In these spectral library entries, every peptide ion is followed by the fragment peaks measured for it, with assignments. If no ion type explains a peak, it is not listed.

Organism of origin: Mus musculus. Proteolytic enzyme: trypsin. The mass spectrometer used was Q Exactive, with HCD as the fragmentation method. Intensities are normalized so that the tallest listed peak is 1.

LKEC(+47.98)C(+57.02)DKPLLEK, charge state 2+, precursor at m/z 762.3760
1377.655,0.030 = b11
1282.568,0.133 = y10
1264.559,0.073 = y10-H2O
1248.591,0.054 = b10
1153.529,0.120 = y9
1136.496,0.039 = y9-NH3
1135.511,0.052 = b9
1002.530,0.106 = y8
925.380,0.118 = b7
907.364,0.022 = b7-H2O
842.502,0.144 = y7
797.283,0.185 = b6
753.376,0.038 = p-H2O++
727.476,0.243 = y6
709.464,0.032 = y6-H2O
705.837,0.117 = y11++
682.257,0.106 = b5
664.245,0.019 = b5-H2O
599.378,1.000 = y5
581.368,0.090 = y5-H2O
556.105,0.035 = EC(+47.98)C(+57.02)D internal
522.223,0.043 = b4
502.328,0.054 = y4
453.272,0.101 = PLLE internal
452.325,0.025 = KPLL internal
404.159,0.033 = C(+57.02)DK internal
389.241,0.164 = y3
371.230,0.175 = b3
353.219,0.038 = b3-H2O
324.229,0.056 = PLL internal
276.156,0.171 = y2
258.146,0.185 = y2-H2O
243.135,0.021 = LE internal
242.187,0.213 = b2
211.145,0.065 = PL internal
183.150,0.032 = PL-CO internal
147.113,0.126 = y1
130.087,0.061 = y1-NH3
129.103,0.451 = y1-H2O
Confidence: 90%

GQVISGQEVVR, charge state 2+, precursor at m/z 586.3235
986.566,0.279 = y9
887.494,0.465 = y8
774.409,0.622 = y7
687.378,0.309 = y6
285.155,0.341 = b3
186.087,1.000 = b2
175.119,0.118 = y1
169.061,0.241 = b2-NH3
Confidence: 99%

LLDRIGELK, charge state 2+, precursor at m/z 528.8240
943.561,0.113 = y8
926.539,0.036 = y8-NH3
925.547,0.029 = y8-H2O
910.540,0.275 = b8
882.546,0.124 = a8
830.476,0.220 = y7
813.449,0.056 = y7-NH3
812.464,0.039 = y7-H2O
797.455,1.000 = b7
780.436,0.013 = b7-NH3
769.460,0.165 = a7
715.450,0.058 = y6
668.414,0.064 = b6
611.393,0.021 = b5
559.347,0.010 = y5
519.821,0.031 = p-H2O++
498.305,0.058 = b4
481.278,0.011 = b4-NH3
472.286,0.080 = y8++
456.259,0.036 = RIGE internal
446.264,0.015 = y4
399.232,0.012 = b7++
358.228,0.034 = y6++
260.198,0.304 = y2
242.187,0.048 = y2-H2O
227.176,0.044 = b2
199.181,0.172 = a2
187.072,0.013 = GE internal
147.114,0.253 = y1
130.087,0.147 = y1-NH3
129.103,0.194 = y1-H2O
Confidence: 99%

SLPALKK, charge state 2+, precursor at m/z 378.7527
556.381,0.397 = y5
459.328,0.092 = y4
410.278,0.066 = PALK internal
388.291,0.082 = y3
282.181,0.155 = LPA internal
278.694,0.267 = y5++
275.207,0.093 = y2
242.186,0.092 = LK internal
201.123,0.110 = b2
173.128,1.000 = a2
169.097,0.193 = PA internal
141.102,0.132 = PA-CO internal
129.102,0.314 = y1-H2O
Confidence: 95%